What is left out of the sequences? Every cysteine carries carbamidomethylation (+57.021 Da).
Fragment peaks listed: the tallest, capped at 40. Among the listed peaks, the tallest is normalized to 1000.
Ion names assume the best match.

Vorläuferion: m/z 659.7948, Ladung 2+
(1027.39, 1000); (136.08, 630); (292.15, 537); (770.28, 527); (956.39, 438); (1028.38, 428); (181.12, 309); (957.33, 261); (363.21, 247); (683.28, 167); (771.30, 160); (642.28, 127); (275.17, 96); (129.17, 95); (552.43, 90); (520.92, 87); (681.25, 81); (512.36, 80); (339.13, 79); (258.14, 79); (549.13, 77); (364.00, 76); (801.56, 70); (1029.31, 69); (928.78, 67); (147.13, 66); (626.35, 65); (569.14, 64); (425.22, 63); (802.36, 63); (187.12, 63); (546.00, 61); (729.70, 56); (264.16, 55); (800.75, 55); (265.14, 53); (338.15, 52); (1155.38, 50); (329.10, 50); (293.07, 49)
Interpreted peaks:
* 338.15 = y2 +YR
* 425.22 = y3 +S
* 512.36 = y4 +S
* 626.35 = y5 +N
* 683.28 = y6 +G
* 770.28 = y7 +S
* 956.39 = y8 +W
* 1027.39 = y9 +A
* 1155.38 = y10 +Q
* 292.15 = b2 +YQ
* 363.21 = b3 +A
* 549.13 = b4 +W
* 275.17 = b2-NH3
* 264.16 = a2
* 771.30 = y7 13C
* 957.33 = y8 13C
* 1028.38 = y9 13C
Possible sequences: {"YQAWSGNSSYR": 0.99}
PTMs: none | Molecular formula: C58H79N17O19 | Theoretical neutral mass: 1317.5738 Da | Precursor error: +0.9 ppm | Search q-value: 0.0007

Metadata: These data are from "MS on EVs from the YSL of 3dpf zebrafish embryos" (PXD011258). Organism of origin: Danio rerio. Recorded for this sample: material: extracellular vesicles. The proteins underwent trypsin digestion. Instrument used: LTQ Orbitrap. Fragmentation used: HCD. Fragment m/z values are accurate only to about 0.5.